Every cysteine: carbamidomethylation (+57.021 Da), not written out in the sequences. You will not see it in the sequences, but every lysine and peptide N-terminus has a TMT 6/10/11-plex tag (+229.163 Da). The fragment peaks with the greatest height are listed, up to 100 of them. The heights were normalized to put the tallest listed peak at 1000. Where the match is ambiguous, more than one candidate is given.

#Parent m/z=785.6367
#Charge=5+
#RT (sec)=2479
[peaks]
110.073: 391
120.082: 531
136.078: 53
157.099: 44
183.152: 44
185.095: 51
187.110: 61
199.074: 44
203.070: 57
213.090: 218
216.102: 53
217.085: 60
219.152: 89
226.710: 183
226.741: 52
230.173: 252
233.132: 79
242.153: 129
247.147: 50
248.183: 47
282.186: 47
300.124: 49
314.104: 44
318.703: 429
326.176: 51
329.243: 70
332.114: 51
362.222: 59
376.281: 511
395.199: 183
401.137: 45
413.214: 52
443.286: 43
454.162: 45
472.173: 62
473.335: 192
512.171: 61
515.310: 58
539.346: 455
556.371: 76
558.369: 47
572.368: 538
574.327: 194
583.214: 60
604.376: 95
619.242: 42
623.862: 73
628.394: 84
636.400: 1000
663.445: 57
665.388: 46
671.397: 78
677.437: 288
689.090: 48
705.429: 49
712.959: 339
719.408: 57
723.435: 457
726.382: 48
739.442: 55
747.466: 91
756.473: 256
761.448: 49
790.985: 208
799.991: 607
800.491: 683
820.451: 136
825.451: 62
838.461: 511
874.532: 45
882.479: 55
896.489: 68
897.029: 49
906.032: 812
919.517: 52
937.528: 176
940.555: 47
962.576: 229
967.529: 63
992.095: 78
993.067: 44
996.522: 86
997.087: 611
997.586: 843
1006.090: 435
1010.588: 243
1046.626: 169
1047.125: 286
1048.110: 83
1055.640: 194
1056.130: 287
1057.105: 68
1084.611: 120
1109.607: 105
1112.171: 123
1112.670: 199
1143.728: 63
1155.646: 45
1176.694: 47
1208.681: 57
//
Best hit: VNITEKPIASSPDLSVLQSEDSAFVDSPYK
Estimated confidence: very strong
Other contenders: none found
PTMs: only the fixed ones
Molecular formula: C167[13C]12H286N37[15N]3O57
Monoisotopic mass: 3923.1024 Da
Precursor error: +11.4 ppm
Matched intensity: 76%
Bond coverage: 20 of 29
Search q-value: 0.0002
Precursor neutral mass: 3923.147 Da
Ion assignments: 120.082 -> Imm-F; 136.078 -> Imm-Y; 157.099 -> internal SP-CO; 185.095 -> internal SP; 187.110 -> internal SV; 199.074 -> internal SE-H2O; 203.070 -> internal DS; 213.090 -> internal PD; 216.102 -> internal QS; 217.085 -> internal SE; 219.152 -> internal FV-CO; 230.173 -> cleaved tag; 242.153 -> internal LQ; 247.147 -> internal FV; 282.186 -> internal PIA; 300.124 -> internal SPD; 314.104 -> internal SED-H2O; 318.703 -> y3^2+; 326.176 -> internal PDL; 329.243 -> b1; 332.114 -> internal SED; 362.222 -> y4^2+; 376.281 -> y1; 413.214 -> internal SPDL; 443.286 -> b2; 539.346 -> y2; 556.371 -> b3; 572.368 -> b6^2+; 636.400 -> y3; 677.437 -> b8^2+; 705.429 -> y4-H2O; 712.959 -> b9^2+; 723.435 -> y4; 747.466 -> b10-H2O^2+; 756.473 -> b10^2+; 790.985 -> b11-H2O^2+; 799.991 -> b11^2+; 800.491 -> b11^2+ 13C; 820.451 -> y5-H2O; 838.461 -> y5; 897.029 -> b13-H2O^2+; 906.032 -> b13^2+; 919.517 -> y6-H2O; 937.528 -> y6; 962.576 -> b14^2+; 997.087 -> b15-H2O^2+; 997.586 -> b15-NH3^2+; 1006.090 -> b15^2+; 1046.626 -> b16-H2O^2+; 1047.125 -> b16-H2O^2+ 13C; 1084.611 -> y7; 1112.171 -> b17^2+; 1112.670 -> b17^2+ 13C; 1143.728 -> b6; 1155.646 -> y8

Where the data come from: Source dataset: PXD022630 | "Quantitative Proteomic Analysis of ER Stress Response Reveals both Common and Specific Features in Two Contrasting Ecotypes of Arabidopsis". The material is from Arabidopsis thaliana. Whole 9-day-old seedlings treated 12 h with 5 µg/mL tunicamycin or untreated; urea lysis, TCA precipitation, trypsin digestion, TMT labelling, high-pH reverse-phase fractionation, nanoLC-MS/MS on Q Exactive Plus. Recorded for this sample: material: whole seedlings. Digest: trypsin. Fragmented by HCD.